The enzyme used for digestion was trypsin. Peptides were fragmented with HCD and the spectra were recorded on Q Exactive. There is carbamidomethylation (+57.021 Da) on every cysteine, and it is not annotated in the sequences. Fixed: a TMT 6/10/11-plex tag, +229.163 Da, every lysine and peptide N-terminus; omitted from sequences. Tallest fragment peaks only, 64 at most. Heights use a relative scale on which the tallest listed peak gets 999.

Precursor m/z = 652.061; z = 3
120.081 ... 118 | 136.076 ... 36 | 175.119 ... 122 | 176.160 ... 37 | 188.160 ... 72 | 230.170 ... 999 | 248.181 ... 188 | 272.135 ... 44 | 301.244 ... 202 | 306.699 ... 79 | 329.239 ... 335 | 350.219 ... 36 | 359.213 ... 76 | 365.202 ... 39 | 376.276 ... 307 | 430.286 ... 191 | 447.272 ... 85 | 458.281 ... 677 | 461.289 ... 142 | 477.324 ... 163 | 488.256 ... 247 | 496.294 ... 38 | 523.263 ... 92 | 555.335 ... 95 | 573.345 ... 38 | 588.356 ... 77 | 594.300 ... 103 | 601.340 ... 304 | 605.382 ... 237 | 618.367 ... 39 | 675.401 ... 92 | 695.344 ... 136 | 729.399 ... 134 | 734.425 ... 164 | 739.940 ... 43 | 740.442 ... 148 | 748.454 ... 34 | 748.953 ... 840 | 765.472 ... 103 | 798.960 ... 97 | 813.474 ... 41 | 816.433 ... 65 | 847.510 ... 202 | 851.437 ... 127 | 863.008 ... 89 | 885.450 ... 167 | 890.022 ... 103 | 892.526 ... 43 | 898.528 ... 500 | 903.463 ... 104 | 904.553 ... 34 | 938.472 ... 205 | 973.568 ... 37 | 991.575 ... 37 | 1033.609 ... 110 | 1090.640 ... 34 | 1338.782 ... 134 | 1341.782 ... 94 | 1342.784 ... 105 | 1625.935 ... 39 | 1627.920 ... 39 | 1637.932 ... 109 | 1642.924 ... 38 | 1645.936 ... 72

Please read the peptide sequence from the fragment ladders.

Precursor at m/z 652.061 and 3+, hence neutral mass 1953.161 Da.

y ladder from the C-terminus, baseline water + proton = 19.018:
y1 376.276: +357.258 = K(+229.16)
y2 477.324: +101.048 = T
y3 605.382: +128.058 = Q
y4 734.425: +129.043 = E
y5 847.510: +113.085 = L/I
y ion 1033.609: +186.099 = a gap (could be W, or S + V, in either order)
y ion 1625.935: +592.326 = a stretch of undetermined residues
Step from the final y ion to the whole peptide (MH+): 328.23 = V with the terminal +229.16

b-ion ladder, read starting at the N-terminus, from a single proton (1.007):
b1 329.239: +328.232 = V with the terminal +229.16
b2 458.281: +129.042 = E
b3 555.335: +97.054 = P
b5 765.472: +210.137 = a gap (could be L/I + P, in either order)

Given the precursor mass, the b ion at 765.472 and the y ion at 1033.609 break bonds that are 156.09 apart: R

Putting the steps together: VEP(210.137 Da)R(186.099 Da)LEQTK. This is not a full sequence. Read L as L or I.

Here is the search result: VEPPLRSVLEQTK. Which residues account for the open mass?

210.137 = PL (calculated 210.137)
186.099 = SV (calculated 186.100)
The whole peptide comes to 1953.166 Da, against 1953.161 measured.

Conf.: 0.99
Identified fragments:
376.28  y1
477.32  y2
605.38  y3
734.43  y4
847.51  y5
1033.61  y7
748.95  y11²⁺
1625.94  y12
813.47  y12²⁺
329.24  b1
458.28  b2
555.34  b3
765.47  b5
461.29  b6²⁺
675.40  b10²⁺
588.36  y3-NH3
740.44  y11-NH3²⁺
904.55  b6-NH3
991.58  b7-NH3
496.29  b7-NH3²⁺
1090.64  b8-NH3
301.24  a1
430.29  a2
230.17  cleaved tag